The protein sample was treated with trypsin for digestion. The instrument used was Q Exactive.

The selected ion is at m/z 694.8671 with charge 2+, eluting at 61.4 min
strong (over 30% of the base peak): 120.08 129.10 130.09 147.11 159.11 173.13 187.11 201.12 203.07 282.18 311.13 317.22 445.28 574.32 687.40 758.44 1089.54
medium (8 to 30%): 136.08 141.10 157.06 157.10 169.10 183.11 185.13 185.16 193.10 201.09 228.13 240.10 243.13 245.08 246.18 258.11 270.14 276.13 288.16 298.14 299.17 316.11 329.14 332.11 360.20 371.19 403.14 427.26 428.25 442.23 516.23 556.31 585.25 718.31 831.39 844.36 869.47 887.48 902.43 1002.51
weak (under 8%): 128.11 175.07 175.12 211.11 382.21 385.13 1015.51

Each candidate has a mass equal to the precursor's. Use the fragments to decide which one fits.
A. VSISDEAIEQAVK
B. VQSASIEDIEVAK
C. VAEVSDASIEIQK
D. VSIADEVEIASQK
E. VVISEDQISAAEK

Best fit: A

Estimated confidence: 0.99
Peak annotations:
* 147.11 = y(1)
* 246.18 = y(2)
* 317.22 = y(3)
* 445.28 = y(4)
* 574.32 = y(5)
* 687.40 = y(6)
* 758.44 = y(7)
* 887.48 = y(8)
* 1002.51 = y(9)
* 1089.54 = y(10)
* 187.11 = b(2)
* 129.10 = y(1)-H2O
* 130.09 = y(1)-NH3
* 427.26 = y(4)-H2O
* 428.25 = y(4)-NH3
* 556.31 = y(5)-H2O
* 869.47 = y(8)-H2O
* 169.10 = b(2)-H2O
* 282.18 = b(3)-H2O
* 159.11 = a(2)
* 173.13 = int(SI-CO)
* 175.07 = int(SD-CO)
* 183.11 = int(SI-H2O)
* 185.13 = int(AI)
* 201.09 = int(EA)
* 201.12 = int(SI)
* 203.07 = int(SD)
* 240.10 = int(EQ-H2O)
* 243.13 = int(IE)
* 245.08 = int(DE)
* 258.11 = int(EQ)
* 270.14 = int(SIS-H2O)
* 288.16 = int(SIS)
* 299.17 = int(QAV)
* 311.13 = int(EQA-H2O)
* 316.11 = int(DEA)
* 329.14 = int(EQA)
* 332.11 = int(SDE)
* 371.19 = int(IEQ)
* 403.14 = int(SDEA)
* 442.23 = int(AIEQ)